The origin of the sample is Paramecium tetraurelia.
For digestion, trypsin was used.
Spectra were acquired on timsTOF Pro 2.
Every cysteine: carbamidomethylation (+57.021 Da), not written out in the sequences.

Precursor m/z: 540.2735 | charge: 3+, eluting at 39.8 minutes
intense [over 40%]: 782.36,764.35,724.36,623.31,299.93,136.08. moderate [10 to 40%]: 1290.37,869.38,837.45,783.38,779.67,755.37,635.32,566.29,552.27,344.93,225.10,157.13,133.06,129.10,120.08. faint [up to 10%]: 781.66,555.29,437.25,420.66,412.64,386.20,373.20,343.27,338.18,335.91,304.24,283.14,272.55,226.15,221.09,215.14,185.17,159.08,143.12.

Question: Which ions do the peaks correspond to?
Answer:
- y4, 566.29
- y5 +G, 623.31
- y6 +T, 724.36
- y7 +I, 837.45
- b2 +HS, 225.10
- b4 +VL, 437.25
- b5 +D, 552.27
- b7 +TE, 782.36
- y1-H2O, 129.10
- y3-NH3, 386.20
- b6-H2O, 635.32
- b7-H2O, 764.35
- internal TG, 159.08
- internal IT, 215.14
- internal GY, 221.09
- imm(Y), 136.08

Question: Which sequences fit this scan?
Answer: HSVLDTEITGYQQK - 99%

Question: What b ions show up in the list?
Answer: b2, b4, b5 and b7.

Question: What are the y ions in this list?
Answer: y4, y5, y6 and y7.